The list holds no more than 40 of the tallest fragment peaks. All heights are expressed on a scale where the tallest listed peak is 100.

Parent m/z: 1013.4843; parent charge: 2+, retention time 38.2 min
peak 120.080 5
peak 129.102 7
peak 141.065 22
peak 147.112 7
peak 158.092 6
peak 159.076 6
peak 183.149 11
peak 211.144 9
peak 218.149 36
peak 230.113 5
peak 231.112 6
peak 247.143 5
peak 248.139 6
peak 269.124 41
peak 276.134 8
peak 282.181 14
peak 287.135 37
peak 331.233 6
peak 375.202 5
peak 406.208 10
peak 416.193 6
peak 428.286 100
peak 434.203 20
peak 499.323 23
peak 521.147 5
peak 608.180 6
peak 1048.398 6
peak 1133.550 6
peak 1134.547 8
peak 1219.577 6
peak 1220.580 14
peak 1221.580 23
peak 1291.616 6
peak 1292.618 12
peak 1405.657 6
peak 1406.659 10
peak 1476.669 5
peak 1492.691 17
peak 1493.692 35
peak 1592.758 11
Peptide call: GTQFVSNASCTTNCLAPIAK - 90%
Modifications: none; Monoisotopic mass: 2024.9659 Da; Mass error: -5.9 ppm; Neutral mass: 2024.954 Da; Stretches of unproven order: G1-T2, C10-L15
Marked peaks:
120.080 Imm-F
129.102 y1-H2O
141.065 b2-H2O
147.112 y1
159.076 b2
183.149 int. PI-CO
211.144 int. PI
218.149 y2
230.113 int. TQ
247.143 int. FV
248.139 int. QF-CO
269.124 b3-H2O
276.134 int. QF
282.181 int. LAP
287.135 b3
331.233 y3
375.202 int. QFV
406.208 a4
416.193 b4-H2O
428.286 y4
434.203 b4
499.323 y5
1134.547 y11
1221.580 y12
1292.618 y13
1406.659 y14
1476.669 y15-NH3
1493.692 y15
1592.758 y16

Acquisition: Material from Prevotella intermedia ATCC 25611 = DSM 20706 was analysed. The sample: strain: ATCC 25611; medium: brain-heart infusion and tryptic soy broth with hemin, vitamin K and cysteine; time: 24 h growth. Enzymatic digestion was performed using trypsin. Instrument used: Orbitrap Fusion Lumos.